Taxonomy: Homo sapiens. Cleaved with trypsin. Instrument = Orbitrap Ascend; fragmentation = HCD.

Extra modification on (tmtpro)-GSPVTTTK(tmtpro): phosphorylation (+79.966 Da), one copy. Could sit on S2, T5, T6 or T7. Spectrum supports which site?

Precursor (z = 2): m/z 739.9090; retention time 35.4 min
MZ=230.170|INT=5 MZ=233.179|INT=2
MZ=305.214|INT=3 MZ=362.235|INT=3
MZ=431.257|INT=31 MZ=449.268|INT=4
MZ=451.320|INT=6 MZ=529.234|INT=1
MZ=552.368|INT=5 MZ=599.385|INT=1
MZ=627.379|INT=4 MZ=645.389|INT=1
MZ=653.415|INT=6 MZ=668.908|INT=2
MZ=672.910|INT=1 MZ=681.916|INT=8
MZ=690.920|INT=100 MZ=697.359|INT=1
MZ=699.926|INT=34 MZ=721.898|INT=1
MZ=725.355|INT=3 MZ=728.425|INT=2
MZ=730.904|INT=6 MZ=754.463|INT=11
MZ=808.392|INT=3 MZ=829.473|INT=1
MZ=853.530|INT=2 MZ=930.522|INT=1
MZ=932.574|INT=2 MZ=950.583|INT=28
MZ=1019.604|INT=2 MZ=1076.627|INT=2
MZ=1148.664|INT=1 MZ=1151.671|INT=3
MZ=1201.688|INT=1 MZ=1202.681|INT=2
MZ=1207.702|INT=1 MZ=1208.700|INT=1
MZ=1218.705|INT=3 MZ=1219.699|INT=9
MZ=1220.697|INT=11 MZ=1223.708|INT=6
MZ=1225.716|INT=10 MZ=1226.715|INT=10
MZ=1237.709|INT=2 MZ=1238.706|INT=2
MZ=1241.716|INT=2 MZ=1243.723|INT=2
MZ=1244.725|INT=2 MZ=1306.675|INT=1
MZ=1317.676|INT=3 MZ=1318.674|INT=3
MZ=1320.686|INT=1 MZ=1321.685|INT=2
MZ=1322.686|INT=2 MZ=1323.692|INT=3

The position is S2, as in (tmtpro)-GS(ph)PVTTTK(tmtpro). Ion(s) b4 at 725.355, y4 at 754.463 and y6 at 950.583: match for S2, no match for T5. y3 at 653.415, y4 at 754.463 and y6 at 950.583 can be matched with the modification on S2, but not with it on T6. The assignment to S2 agrees with y3 at 653.415, y4 at 754.463 and y6 at 950.583, while the assignment to T7 does not.

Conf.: 99%
Labelled peaks:
- cleaved tag, 305.214
- b1, 362.235
- b2-H3PO4, 431.257
- y1, 451.320
- b2, 529.234
- y2, 552.368
- b4-H3PO4, 627.379
- y3, 653.415
- prec-H3PO4 2+, 690.920
- a4, 697.359
- b4, 725.355
- b5-H3PO4, 728.425
- prec-H2O 2+, 730.904
- y4, 754.463
- b5-H2O, 808.392
- b6-H3PO4, 829.473
- y5, 853.530
- b7-H3PO4, 930.522
- y6-H2O, 932.574
- y6, 950.583
- y7-H3PO4, 1019.604